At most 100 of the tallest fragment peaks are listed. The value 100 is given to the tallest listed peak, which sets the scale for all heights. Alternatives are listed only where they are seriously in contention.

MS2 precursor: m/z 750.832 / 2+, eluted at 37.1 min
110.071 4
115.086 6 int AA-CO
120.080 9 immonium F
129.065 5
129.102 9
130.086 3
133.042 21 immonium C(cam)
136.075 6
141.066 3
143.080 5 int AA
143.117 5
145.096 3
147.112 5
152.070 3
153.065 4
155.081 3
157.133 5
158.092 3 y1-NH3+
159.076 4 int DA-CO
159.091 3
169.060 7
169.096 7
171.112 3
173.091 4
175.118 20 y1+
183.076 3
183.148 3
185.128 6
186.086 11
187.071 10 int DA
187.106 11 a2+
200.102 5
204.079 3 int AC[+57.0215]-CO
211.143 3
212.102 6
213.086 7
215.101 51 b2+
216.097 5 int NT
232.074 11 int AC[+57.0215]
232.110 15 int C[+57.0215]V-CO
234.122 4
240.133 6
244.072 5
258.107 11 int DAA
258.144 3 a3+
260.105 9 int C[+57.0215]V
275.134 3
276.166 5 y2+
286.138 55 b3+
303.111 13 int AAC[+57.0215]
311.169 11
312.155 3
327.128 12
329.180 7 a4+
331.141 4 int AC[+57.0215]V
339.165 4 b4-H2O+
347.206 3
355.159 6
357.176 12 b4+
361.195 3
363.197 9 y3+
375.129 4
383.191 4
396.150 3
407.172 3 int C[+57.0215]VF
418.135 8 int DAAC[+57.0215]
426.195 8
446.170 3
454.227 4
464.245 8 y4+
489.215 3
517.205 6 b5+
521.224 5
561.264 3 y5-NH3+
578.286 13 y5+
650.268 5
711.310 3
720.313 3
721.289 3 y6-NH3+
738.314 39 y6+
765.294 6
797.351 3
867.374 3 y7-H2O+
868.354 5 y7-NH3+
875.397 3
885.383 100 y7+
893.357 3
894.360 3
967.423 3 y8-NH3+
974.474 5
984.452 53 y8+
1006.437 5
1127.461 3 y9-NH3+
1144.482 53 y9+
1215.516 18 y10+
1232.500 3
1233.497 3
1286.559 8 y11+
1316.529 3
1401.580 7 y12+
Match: VDAAC[+57.0215]VFC[+57.0215]NTSTR
Estimated confidence: 99%
Matched intensity: 71%
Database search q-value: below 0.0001
Organism: Phaeodactylum tricornutum
Stretches of unproven order: none

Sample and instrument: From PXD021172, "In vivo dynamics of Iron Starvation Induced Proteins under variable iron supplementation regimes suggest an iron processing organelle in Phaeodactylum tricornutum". Sampled organism(s): Phaeodactylum tricornutum. Sample details: material: cells. The proteins underwent trypsin digestion. Note that the instrument was Q Exactive Plus.